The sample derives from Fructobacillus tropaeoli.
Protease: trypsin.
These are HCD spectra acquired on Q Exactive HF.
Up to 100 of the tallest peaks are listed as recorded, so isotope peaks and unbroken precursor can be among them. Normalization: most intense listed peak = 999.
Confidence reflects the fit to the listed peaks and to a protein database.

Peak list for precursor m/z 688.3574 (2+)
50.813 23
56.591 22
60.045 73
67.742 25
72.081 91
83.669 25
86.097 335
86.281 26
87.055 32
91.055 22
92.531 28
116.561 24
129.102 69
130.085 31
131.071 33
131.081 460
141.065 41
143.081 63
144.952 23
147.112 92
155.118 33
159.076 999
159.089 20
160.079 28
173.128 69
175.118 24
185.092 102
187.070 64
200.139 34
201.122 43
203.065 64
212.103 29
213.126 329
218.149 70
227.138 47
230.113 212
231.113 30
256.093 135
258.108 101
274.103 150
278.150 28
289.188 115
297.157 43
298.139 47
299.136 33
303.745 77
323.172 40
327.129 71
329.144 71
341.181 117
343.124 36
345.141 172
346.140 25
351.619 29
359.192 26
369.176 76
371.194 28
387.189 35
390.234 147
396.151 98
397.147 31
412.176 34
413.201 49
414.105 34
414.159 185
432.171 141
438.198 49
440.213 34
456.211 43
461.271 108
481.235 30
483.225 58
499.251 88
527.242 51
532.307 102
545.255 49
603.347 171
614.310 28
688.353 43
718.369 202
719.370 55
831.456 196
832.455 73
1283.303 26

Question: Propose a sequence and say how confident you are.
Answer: SAADSIIDAAATAAK 99%

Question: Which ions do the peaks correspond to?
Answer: 147.112 -> y1, 218.149 -> y2, 289.188 -> y3, 390.234 -> y4, 461.271 -> y5, 532.307 -> y6, 603.347 -> y7, 718.369 -> y8, 831.456 -> y9, 159.076 -> b2, 230.113 -> b3, 345.141 -> b4, 432.171 -> b5, 545.255 -> b6, 129.102 -> y1-H2O, 130.085 -> y1-NH3, 200.139 -> y2-H2O, 201.122 -> y2-NH3, 141.065 -> b2-H2O, 212.103 -> b3-H2O, 327.129 -> b4-H2O, 414.159 -> b5-H2O, 527.242 -> b6-H2O, 60.045 -> a1, 131.081 -> a2, 688.353 -> prec 2+, 143.081 -> internal-AA, 187.070 -> internal-AD, 203.065 -> internal-DS, 256.093 -> internal-ADS-H2O, 258.108 -> internal-AAD, 274.103 -> internal-ADS, 329.144 -> internal-DAAA, 371.194 -> internal-IDAA, 387.189 -> internal-ADSI, 86.097 -> imm. L/I, 160.079 -> b2 M+1, 719.370 -> y8 M+1, 832.455 -> y9 M+1

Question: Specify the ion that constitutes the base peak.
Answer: m/z 159.076 is labelled b2, which refers to the first 2 residues (SA), charge 1+.

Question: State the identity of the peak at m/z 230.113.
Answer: Identity of m/z 230.113: b3 - the first 3 residues (SAA), charge 1+.